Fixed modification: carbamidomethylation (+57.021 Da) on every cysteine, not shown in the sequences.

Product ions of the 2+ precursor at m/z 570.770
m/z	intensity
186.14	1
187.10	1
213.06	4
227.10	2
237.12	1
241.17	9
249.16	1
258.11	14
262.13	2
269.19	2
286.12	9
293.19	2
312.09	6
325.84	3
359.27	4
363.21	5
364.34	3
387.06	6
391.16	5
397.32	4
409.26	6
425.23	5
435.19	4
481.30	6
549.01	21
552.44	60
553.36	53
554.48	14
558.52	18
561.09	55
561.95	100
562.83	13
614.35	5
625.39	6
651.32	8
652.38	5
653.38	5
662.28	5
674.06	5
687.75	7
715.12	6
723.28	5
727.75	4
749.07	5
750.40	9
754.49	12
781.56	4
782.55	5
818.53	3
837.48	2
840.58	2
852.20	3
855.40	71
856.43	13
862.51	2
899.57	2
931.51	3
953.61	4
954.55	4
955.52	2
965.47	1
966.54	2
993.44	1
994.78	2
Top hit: WVTEDTFSR, 99%
Mods: none; Cleavages seen: 7 of 8
Labelled peaks: 262.13 [y2], 409.26 [y3], 625.39 [y5], 754.49 [y6], 855.40 [y7], 954.55 [y8], 286.12 [b2], 966.54 [b8], 391.16 [y3-H2O], 837.48 [y7-H2O], 258.11 [a2], 359.27 [a3], 561.95 [precursor-H2O 2+], 856.43 [y7 13C], 955.52 [y8 13C]

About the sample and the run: Sample organism: Arabidopsis thaliana. Peptides were produced with trypsin as the protease. Analysis was carried out on LTQ Orbitrap Velos. Expect fragment mass errors of up to 0.5 m/z.